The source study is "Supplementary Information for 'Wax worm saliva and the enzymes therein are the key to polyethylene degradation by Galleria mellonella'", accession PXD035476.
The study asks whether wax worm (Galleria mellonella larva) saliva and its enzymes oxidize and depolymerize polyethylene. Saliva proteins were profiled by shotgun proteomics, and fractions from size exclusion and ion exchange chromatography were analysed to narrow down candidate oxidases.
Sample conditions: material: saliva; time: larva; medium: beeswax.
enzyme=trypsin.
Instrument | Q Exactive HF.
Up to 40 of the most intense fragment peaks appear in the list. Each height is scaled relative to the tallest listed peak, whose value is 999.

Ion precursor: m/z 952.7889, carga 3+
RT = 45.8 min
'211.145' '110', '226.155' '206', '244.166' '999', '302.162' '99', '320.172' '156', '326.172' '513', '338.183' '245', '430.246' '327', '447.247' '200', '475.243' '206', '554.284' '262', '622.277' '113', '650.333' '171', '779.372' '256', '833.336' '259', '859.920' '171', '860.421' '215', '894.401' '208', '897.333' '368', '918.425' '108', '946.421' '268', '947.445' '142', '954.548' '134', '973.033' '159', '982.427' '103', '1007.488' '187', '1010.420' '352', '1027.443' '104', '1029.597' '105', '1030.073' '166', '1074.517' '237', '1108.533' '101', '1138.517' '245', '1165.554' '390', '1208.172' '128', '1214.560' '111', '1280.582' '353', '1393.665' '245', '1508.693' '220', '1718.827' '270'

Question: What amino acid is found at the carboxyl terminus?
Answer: It is lysine (K).

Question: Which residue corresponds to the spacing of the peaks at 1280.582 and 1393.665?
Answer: The gap amounts to 113.083; the matching residue is leucine or isoleucine (L/I) at residue mass 113.084.

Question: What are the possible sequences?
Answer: LSHHM(ox)C(cam)DLKPLDLDGTLDEGYWPK
Chance of being right: 0.99

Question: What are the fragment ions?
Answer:
244.17,y2
326.17,int. PLD
1165.55,y10
897.33,b7
1280.58,y11
1010.42,b8
430.25,y3
1718.83,y15
946.42,b8-CH4SO
554.28,int. PLDLD
833.34,b7-CH4SO
779.37,y6
1393.67,y12
1138.52,b9
338.18,b3
1074.52,b9-CH4SO
1508.69,y13
860.42,y15²⁺ isotope
894.40,y7
226.16,y2-H2O
475.24,b4
447.25,a4
1007.49,y8
650.33,y5
859.92,y15²⁺
320.17,b3-H2O
622.28,b5
211.15,int. PL
982.43,a8
1108.53,y9

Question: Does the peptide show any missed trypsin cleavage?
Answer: There are none.